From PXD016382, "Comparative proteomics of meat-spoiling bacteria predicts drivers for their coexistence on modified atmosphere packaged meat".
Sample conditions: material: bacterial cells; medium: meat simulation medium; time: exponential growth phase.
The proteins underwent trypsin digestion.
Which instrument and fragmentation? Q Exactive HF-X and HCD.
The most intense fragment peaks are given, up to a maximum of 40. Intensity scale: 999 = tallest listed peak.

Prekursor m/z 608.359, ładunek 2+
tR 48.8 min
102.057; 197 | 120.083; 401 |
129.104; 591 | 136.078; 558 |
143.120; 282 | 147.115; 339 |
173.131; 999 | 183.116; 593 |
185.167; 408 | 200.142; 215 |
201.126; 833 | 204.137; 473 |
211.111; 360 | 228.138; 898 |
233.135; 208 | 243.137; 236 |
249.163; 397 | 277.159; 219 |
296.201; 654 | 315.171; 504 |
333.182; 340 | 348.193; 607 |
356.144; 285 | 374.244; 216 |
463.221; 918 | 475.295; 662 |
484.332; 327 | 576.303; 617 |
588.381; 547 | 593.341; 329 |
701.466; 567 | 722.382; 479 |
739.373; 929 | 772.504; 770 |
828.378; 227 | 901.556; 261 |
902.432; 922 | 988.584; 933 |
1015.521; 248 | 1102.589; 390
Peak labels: [(147.115, "y(1)+"), (374.244, "y(3)+"), (475.295, "y(4)+"), (588.381, "y(5)+"), (701.466, "y(6)+"), (772.504, "y(7)+"), (901.556, "y(8)+"), (988.584, "y(9)+"), (228.138, "b(2)+"), (315.171, "b(3)+"), (129.104, "y(1)-H2O+"), (211.111, "b(2)-NH3+"), (200.142, "a(2)+"), (102.057, "imm(E)")]
Candidate peptides:
1) LNSEALITNLK | 99%
Formula: C53H94N14O18; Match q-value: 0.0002; Protein: phosphoenolpyruvate--glycerone phosphotransferase (dhaL, A0A1D2KTQ8); Species: Brochothrix thermosphacta; Residues whose order the peaks leave open: L1-N2, N9-L10
Probable co-eluting peptide: MSHISTGGGASLEFIEGK, charge 3, m/z 607.64; its peaks: y(2)+ 204.137, y(3)+ 333.182, b(3)+ 356.144, y(5)+ 593.341, y(6)+ 722.382, b(9)+ 828.378